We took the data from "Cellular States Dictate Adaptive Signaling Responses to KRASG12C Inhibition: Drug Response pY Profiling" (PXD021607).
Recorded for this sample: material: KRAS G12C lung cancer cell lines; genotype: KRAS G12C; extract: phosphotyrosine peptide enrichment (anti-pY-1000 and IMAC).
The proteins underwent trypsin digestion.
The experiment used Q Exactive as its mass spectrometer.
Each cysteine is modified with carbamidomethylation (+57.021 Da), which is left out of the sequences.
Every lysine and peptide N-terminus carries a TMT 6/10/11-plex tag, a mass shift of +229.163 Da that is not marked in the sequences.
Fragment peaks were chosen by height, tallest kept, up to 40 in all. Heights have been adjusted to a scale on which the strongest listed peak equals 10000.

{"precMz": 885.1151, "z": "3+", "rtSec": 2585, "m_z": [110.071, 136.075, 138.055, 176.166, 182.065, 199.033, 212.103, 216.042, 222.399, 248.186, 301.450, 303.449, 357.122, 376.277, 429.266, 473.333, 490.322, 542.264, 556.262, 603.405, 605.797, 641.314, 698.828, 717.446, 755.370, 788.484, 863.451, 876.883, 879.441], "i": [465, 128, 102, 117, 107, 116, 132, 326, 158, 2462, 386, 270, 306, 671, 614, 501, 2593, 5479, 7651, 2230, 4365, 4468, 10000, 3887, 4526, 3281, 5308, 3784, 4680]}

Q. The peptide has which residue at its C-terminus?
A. K = lysine.

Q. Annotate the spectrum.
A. 376.277 = y1 +K; 490.322 = y2 +N; 603.405 = y3 +I; 717.446 = y4 +N; 788.484 = y5 +A; 429.266 = b3 +AGA; 556.262 = b10^2; 605.797 = b11^2 +V; 641.314 = b12^2 +A; 698.828 = b13^2 +D; 755.370 = b14^2 +I; 876.883 = b15^2 +Y[+79.9663]; 879.441 = prec-17^3; 357.122 = internal IY[+79.9663]; 110.071 = imm H; 136.075 = imm Y; 216.042 = imm Y(ph)

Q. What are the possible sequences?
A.
1. AGASCPSGGHVADIY[+79.9663]LANINK, probability 0.99

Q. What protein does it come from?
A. SLIT-ROBO Rho GTPase-activating protein 2 (SRGAP2, O75044), residues 816 to 836.

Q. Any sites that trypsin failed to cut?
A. The peptide contains none.

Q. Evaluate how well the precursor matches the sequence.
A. Error in ppm: +3.7 (calculated m/z 885.1118).